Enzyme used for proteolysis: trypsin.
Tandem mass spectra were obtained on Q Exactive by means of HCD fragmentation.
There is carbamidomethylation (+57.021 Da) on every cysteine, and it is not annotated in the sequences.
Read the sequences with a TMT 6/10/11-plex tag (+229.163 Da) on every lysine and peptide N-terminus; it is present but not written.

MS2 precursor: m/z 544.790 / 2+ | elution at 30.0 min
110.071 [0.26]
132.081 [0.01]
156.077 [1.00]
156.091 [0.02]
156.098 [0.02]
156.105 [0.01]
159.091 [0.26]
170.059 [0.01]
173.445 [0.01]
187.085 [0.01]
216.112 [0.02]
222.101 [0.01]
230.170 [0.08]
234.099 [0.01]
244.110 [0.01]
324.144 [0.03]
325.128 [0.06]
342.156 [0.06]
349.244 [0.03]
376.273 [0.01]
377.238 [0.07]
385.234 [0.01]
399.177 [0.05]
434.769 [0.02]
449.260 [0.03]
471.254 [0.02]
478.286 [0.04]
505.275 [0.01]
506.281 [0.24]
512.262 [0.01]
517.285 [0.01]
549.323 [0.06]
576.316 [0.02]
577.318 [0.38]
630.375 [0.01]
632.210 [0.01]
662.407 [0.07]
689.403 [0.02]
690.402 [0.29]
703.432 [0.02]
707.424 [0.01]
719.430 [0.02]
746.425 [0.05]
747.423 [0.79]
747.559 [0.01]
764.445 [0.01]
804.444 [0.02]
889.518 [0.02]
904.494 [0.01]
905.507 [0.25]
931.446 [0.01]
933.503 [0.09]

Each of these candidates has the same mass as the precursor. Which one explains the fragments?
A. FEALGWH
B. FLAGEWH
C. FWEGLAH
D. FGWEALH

A. Compare the matched b and y ions: 10 for A, 5 for B, 3 for C and 3 for D.

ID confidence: confident, 99%
Fragment annotation: 110.071 -> imm H, 156.077 -> y1, 159.091 -> imm W, 216.112 -> int. GW-CO, 230.170 -> tag ion, 244.110 -> int. GW, 324.144 -> y2-H2O, 342.156 -> y2, 349.244 -> a1, 377.238 -> b1, 399.177 -> y3, 478.286 -> a2, 506.281 -> b2, 512.262 -> y4, 549.323 -> a3, 577.318 -> b3, 662.407 -> a4, 690.402 -> b4, 719.430 -> a5, 747.423 -> b5, 905.507 -> a6, 933.503 -> b6